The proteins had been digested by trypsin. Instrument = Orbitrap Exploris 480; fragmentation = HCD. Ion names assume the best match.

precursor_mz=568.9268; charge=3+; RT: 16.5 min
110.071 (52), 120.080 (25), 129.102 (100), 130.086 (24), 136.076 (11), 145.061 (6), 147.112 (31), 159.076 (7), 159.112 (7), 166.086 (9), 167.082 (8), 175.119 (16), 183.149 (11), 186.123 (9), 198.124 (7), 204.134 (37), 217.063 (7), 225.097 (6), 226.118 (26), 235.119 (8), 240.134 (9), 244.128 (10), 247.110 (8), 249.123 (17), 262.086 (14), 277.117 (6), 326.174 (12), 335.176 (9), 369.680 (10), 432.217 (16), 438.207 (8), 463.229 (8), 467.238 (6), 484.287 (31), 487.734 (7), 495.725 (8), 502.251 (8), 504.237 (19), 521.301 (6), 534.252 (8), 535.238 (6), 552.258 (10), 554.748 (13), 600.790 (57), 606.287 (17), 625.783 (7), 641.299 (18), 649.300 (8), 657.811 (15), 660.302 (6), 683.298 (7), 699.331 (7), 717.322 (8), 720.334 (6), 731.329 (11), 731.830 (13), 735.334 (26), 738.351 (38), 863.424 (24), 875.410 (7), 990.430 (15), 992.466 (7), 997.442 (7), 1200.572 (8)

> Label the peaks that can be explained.
147.112 y1, 204.134 y2, 504.237 y6, 641.299 y7, 738.351 y8, 369.680 y8²⁺, 875.410 y9, 438.207 y9²⁺, 990.430 y10, 495.725 y10²⁺, 552.258 y11²⁺, 1200.572 y12, 600.790 y12²⁺, 657.811 y13²⁺, 731.329 y14²⁺, 145.061 b2, 244.128 b3, 129.102 y1-H2O, 130.086 y1-NH3, 186.123 y2-H2O, 720.334 y8-H2O, 699.331 y14-CH4SO²⁺, 226.118 b3-H2O, 235.119 HP internal, 247.110 VM(+15.99) internal, 262.086 M(+15.99)N internal, 463.229 PIDH internal, 110.071 imm. H, 731.830 y14²⁺ M+1

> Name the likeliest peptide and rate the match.
GSVM(+15.99)NPIDHPHGGGEGK
Assignment confidence: 99%
Not ruled out: none

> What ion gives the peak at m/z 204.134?
m/z: 204.134 | Ion: y2 | Description: the last 2 residues (GK), charge 1+

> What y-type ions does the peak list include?
y1, y2, y6, y7, y8, y9, y10, y11, y12, y13 and y14.

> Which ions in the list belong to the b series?
b2 and b3.

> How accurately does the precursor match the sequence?
The theoretical value, m/z 568.9301, yields a relative error of -5.9 ppm.